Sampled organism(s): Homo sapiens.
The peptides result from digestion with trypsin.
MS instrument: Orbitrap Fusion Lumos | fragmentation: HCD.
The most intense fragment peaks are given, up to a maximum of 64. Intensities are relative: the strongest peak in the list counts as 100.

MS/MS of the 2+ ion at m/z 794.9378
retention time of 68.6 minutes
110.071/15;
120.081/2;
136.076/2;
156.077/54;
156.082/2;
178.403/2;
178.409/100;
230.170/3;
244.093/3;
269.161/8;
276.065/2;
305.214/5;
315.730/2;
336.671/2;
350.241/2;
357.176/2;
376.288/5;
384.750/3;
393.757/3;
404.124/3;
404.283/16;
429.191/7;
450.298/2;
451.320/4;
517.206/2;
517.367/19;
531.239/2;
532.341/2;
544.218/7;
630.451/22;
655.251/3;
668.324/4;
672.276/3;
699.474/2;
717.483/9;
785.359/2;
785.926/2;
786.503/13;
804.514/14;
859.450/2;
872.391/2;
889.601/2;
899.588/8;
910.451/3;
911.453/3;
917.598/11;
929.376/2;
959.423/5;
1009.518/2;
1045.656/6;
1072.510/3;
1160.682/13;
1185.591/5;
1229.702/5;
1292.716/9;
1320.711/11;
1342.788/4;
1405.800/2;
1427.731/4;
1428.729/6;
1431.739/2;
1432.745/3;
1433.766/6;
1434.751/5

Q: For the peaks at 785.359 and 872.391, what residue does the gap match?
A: It works out to 87.032, which fits serine (S) (residue mass 87.032).

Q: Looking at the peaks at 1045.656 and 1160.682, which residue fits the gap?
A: The separation is 115.026, consistent with aspartate (D) at residue mass 115.027.

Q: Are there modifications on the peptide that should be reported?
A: Modified: yes (a TMTpro tag on the N-terminus and carbamidomethylation on C9).

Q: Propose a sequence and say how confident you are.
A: (+304.21)-VLISSLQDC(+57.02)LH - firm

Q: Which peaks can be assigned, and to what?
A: 110.071: immonium H; 156.077: y1; 244.093: int(QD); 269.161: y2; 276.065: int(DC(+57.02)); 305.214: intact tag; 357.176: int(LQD); 376.288: a1; 404.124: int(QDC(+57.02)); 404.283: b1; 429.191: y3; 517.206: int(LQDC(+57.02)); 517.367: b2; 544.218: y4; 630.451: b3; 655.251: y5-NH3; 672.276: y5; 699.474: b4-H2O; 717.483: b4; 785.359: y6; 785.926: parent-H2O^2+; 786.503: b5-H2O; 804.514: b5; 872.391: y7; 889.601: a6; 899.588: b6-H2O; 917.598: b6; 959.423: y8; 1045.656: b7; 1072.510: y9; 1160.682: b8; 1185.591: y10; 1292.716: a9; 1320.711: b9